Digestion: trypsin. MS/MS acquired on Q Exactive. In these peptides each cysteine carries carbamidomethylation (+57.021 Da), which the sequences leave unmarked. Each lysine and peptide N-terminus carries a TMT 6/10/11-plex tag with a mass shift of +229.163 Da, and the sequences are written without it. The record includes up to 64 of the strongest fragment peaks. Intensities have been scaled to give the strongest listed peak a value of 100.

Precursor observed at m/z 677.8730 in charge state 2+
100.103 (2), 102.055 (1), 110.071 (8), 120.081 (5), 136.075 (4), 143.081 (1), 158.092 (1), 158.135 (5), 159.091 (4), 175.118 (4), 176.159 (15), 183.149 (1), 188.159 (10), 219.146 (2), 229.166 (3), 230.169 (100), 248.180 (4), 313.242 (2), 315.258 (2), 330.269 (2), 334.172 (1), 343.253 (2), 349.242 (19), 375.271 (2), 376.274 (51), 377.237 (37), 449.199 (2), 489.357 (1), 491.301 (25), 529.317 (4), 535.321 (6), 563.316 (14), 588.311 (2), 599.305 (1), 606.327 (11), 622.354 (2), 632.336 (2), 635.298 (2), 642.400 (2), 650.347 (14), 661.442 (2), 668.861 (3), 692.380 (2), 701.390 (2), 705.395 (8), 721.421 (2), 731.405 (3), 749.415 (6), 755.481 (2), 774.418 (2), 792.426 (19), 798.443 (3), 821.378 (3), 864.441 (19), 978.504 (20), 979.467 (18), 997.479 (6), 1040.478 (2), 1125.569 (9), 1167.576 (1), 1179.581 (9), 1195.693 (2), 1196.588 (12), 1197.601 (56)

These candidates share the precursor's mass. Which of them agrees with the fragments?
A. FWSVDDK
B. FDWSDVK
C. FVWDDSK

FWSVDDK, candidate A. In terms of matched b and y ions, the counts are 12 for A, 4 for B and 4 for C.

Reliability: 99%
Fragment ions:
| m/z | ion |
|---|---|
| 120.081 | F immonium |
| 159.091 | W immonium |
| 230.169 | whole tag |
| 349.242 | a1 |
| 376.274 | y1 |
| 377.237 | b1 |
| 491.301 | y2 |
| 535.321 | a2 |
| 563.316 | b2 |
| 588.311 | y3-H2O |
| 606.327 | y3 |
| 622.354 | a3 |
| 632.336 | b3-H2O |
| 650.347 | b3 |
| 668.861 | p-H2O++ |
| 705.395 | y4 |
| 721.421 | a4 |
| 731.405 | b4-H2O |
| 749.415 | b4 |
| 774.418 | y5-H2O |
| 792.426 | y5 |
| 864.441 | b5 |
| 978.504 | y6 |
| 979.467 | b6 |